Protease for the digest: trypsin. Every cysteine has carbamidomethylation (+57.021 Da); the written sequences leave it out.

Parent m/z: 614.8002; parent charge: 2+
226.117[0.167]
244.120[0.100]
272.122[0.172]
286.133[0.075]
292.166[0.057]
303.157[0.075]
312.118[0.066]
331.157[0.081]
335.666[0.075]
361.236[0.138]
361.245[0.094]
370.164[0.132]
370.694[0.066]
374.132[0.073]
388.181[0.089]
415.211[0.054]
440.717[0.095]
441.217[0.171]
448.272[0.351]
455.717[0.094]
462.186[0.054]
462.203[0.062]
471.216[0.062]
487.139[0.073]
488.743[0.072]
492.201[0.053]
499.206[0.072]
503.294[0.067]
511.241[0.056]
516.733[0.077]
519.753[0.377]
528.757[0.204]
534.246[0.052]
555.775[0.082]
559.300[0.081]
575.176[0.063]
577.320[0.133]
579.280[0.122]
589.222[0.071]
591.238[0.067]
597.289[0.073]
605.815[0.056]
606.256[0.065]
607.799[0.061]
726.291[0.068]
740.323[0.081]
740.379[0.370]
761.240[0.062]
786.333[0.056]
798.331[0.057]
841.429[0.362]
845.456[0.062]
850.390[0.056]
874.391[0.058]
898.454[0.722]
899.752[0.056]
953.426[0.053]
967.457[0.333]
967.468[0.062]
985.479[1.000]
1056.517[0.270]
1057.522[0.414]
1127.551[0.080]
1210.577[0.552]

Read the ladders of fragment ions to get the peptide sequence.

Precursor record: m/z 614.8002 | charge 2+ | neutral mass 1227.586 Da.

Here is the y series, read from the C-terminus and starting from water plus a proton (19.018):
y? 361.245: +342.227 = a gap of unknown composition
y? 448.272: +87.027 = S
y? 577.320: +129.048 = E
y? 740.379: +163.059 = Y
y? 841.429: +101.050 = T
y? 898.454: +57.025 = G
y? 985.479: +87.025 = S
y? 1056.517: +71.038 = A
y? 1127.551: +71.034 = A
Spacing between the final y ion and MH+: 101.04 = T

b fragments, read from the N-terminus, starting with one proton (1.007):
b? 331.157: +330.150 = a gap of unknown composition
b? 388.181: +57.024 = G

The steps fix TAASGTYES{342.227}, where a mass stands for residues that they leave open.

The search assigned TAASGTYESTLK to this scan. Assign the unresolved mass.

- TLK: calculated 342.227, observed 342.227
Calculated mass 1227.598 Da; observed 1227.586 Da.

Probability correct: 99%
Assignments: [(226.12, "b3-H2O+"), (331.16, "b4+"), (361.25, "y3+"), (370.69, "y6++"), (388.18, "b5+"), (440.72, "y8-H2O++"), (441.22, "y8-NH3++"), (448.27, "y4+"), (471.22, "b6-H2O+"), (519.75, "y10-H2O++"), (528.76, "y10++"), (555.78, "y11-NH3++"), (559.30, "y5-H2O+"), (577.32, "y5+"), (740.38, "y6+"), (841.43, "y7+"), (898.45, "y8+"), (967.47, "y9-H2O+"), (985.48, "y9+"), (1056.52, "y10+"), (1127.55, "y11+")]